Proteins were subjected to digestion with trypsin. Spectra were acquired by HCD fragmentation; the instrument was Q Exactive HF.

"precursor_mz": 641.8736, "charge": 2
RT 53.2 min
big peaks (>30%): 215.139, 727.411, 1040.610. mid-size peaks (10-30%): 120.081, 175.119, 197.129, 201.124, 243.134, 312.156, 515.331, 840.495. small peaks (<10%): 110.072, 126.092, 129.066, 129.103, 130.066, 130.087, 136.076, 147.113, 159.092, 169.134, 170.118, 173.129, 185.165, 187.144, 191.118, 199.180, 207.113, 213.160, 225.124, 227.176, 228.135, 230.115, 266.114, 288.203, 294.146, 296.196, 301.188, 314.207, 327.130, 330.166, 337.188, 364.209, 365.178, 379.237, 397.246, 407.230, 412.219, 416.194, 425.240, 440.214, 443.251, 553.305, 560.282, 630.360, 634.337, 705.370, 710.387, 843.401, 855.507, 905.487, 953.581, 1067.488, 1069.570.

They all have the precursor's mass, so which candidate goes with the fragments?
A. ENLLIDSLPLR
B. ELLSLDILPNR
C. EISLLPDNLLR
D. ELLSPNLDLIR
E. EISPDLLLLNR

Pick C, EISLLPDNLLR. How many b and y ions does each candidate match? 2 for A, 7 for B, 12 for C, 6 for D and 6 for E.

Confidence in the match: very strong, 99%
Ion assignments: 173.13 (int. IS-28); 175.12 (y1); 199.18 (int. LL-28); 201.12 (int. IS); 215.14 (a2); 225.12 (b2-18); 227.18 (int. LL); 228.14 (int. NL); 243.13 (b2); 288.20 (y2); 296.20 (int. ISL-18); 312.16 (b3-18); 314.21 (int. ISL); 327.13 (int. PDN); 330.17 (b3); 364.21 (y6^2); 425.24 (b4-18); 440.21 (int. LPDN); 443.25 (b4); 515.33 (y4); 630.36 (y5); 710.39 (y6-17); 727.41 (y6); 840.50 (y7); 953.58 (y8); 1040.61 (y9)